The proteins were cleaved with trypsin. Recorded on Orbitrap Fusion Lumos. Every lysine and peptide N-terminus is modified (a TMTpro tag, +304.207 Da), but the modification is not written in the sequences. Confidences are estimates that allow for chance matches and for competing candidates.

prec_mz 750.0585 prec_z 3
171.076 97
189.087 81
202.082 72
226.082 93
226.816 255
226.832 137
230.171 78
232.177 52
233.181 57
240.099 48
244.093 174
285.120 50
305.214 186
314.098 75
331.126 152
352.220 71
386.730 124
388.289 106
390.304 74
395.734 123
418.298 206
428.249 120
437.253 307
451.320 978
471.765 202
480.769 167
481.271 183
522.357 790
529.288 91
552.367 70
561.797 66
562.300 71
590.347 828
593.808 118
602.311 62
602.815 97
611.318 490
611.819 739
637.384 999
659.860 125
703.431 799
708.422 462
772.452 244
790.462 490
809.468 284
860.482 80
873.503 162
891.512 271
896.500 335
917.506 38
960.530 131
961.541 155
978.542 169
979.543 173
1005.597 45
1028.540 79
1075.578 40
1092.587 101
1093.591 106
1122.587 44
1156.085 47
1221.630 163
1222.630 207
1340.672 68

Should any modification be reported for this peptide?
None to report.

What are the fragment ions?
ST-H2O internal 171.076
ST internal 189.087
SN internal 202.082
NE-H2O internal 226.082
NE internal 244.093
intact tag 305.214
SNE internal 331.126
a1 390.304
b1 418.298
y1 451.320
y2 522.357
b3 590.347
y3 637.384
b4 703.431
y4 708.422
b5-H2O 772.452
b5 790.462
y5 809.468
b6-H2O 873.503
b6 891.512
y6 896.500
b7-H2O 960.530
b7-H2O 13C 961.541
b7 978.542
b7 13C 979.543
b8 1092.587
b8 13C 1093.591
b9 1221.630
b9 13C 1222.630

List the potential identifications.
IGDISTSNEMSTADAK (0.99)